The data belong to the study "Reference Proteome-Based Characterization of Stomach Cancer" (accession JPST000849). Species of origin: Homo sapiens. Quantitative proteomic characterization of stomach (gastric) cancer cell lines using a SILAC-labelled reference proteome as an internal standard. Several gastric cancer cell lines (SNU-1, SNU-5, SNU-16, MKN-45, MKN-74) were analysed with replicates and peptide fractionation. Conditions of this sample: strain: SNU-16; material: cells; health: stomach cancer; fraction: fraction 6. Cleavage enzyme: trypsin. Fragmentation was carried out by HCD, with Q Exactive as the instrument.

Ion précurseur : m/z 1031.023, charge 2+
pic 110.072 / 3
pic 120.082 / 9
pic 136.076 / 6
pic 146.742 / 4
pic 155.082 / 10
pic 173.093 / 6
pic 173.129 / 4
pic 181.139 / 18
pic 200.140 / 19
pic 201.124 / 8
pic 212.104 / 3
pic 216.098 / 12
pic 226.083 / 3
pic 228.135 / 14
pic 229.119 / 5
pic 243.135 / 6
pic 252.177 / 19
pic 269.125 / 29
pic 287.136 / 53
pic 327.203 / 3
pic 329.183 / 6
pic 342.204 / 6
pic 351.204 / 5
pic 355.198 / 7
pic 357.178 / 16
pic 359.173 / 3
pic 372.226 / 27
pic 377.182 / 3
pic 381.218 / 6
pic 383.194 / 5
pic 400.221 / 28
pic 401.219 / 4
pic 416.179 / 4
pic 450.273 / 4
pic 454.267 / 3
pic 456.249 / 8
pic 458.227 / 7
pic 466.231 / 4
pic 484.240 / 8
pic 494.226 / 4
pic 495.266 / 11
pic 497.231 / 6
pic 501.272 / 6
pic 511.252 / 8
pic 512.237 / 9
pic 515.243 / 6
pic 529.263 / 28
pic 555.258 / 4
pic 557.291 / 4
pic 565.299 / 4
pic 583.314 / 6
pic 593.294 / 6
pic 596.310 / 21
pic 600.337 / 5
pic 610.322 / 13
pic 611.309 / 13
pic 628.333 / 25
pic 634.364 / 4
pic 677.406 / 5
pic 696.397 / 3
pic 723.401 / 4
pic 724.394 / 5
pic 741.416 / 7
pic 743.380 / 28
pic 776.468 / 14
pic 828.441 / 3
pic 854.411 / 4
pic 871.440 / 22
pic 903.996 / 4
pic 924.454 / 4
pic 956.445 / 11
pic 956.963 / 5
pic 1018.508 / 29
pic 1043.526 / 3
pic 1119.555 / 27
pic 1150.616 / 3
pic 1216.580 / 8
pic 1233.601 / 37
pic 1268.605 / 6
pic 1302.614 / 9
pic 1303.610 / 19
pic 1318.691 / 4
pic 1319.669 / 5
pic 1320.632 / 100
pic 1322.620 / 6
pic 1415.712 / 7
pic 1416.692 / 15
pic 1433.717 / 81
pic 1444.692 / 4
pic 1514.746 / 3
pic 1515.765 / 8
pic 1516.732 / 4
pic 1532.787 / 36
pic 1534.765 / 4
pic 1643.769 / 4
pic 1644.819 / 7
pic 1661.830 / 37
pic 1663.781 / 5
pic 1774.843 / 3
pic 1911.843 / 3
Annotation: y1+ +R(+6) (181.139); y2+ +A (252.177); y3+ +E (381.218); y4+ +N (495.266); y5+ +T (596.310); y6+ +F (743.380); y7+ +Q (871.440); y8+ +F (1018.508); y9+ +T (1119.555); y10+ +N (1233.601); y11+ +S (1320.632); y12+ +L (1433.717); y13+ +V (1532.787); y14+ +E (1661.830); b2+ +AT (173.093); b3+ +N (287.136); b4+ +I (400.221); b5+ +E (529.263); b6+ +V (628.333); b7+ +L (741.416); b8+ +S (828.441); y7-NH3+ (854.411); y10-NH3+ (1216.580); y11-H2O+ (1302.614); y11-NH3+ (1303.610); y12-H2O+ (1415.712); y12-NH3+ (1416.692); y13-NH3+ (1515.765); b2-H2O+ (155.082); b3-H2O+ (269.125); b4-NH3+ (383.194); b5-H2O+ (511.252); b5-NH3+ (512.237); b6-H2O+ (610.322); b6-NH3+ (611.309); b7-H2O+ (723.401); b7-NH3+ (724.394); a4+ (372.226); a5+ (501.272); a6+ (600.337); internal LS-CO (173.129); internal NI-CO (200.140); internal LS (201.124); internal TN (216.098); internal NI (228.135); internal EV (229.119); internal IE (243.135); internal TNI (329.183); internal IEV (342.204); internal NIE (357.178); internal TFQ-H2O (359.173); internal TFQ (377.182); internal TNEA (416.179); internal NIEV (456.249); internal TNIE (458.227); imm. F (120.082)
Suggested sequence: ATNIEVLSNTFQFTNEAR(+6) (prob. 0.99)
Chemical formula: C83[13C]6H139N25O31
Monoisotopic mass: 2060.0270 Da
Explained intensity: 82%
Bonds covered: 16 of 17
Neutral mass: 2060.031 Da
Stretches of unproven order: A1-T2